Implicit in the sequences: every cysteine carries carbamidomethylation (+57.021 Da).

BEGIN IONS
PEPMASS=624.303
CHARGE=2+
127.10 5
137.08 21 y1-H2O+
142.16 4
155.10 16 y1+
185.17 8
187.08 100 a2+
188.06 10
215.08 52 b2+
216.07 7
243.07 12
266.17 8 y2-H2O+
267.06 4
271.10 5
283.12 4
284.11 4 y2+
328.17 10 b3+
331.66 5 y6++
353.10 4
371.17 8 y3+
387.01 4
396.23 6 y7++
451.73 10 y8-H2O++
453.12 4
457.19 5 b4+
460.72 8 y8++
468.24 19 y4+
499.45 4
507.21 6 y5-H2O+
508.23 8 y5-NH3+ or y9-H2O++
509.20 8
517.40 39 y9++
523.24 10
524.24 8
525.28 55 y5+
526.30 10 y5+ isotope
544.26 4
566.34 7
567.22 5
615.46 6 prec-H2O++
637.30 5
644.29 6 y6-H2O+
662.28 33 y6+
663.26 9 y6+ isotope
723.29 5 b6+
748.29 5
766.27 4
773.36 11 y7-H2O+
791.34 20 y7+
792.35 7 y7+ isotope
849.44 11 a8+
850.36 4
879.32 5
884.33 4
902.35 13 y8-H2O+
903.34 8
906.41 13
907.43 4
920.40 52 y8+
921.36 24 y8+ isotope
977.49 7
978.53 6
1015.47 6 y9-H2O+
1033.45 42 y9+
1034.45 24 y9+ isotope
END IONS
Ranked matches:
1. DVIEEHGPSEK[Label:13C(6)15N(2)], confident
Theoretical neutral mass: 1246.5921 Da; Share of listed intensity explained: 78%; Bonds covered: 9 of 10; From protein: RNA-binding protein FXR1 (FXR1, P51114); Residues: 568-578; Organism: Homo sapiens; Precursor neutral mass: 1246.591 Da; Order not shown by the fragments: D1-V2

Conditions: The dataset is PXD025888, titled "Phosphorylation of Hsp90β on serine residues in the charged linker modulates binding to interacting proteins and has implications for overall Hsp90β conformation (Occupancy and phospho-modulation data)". Species of origin: Homo sapiens. The experiment used Orbitrap Fusion as its mass spectrometer. Low-resolution MS/MS; allow 0.5 m/z on fragment masses.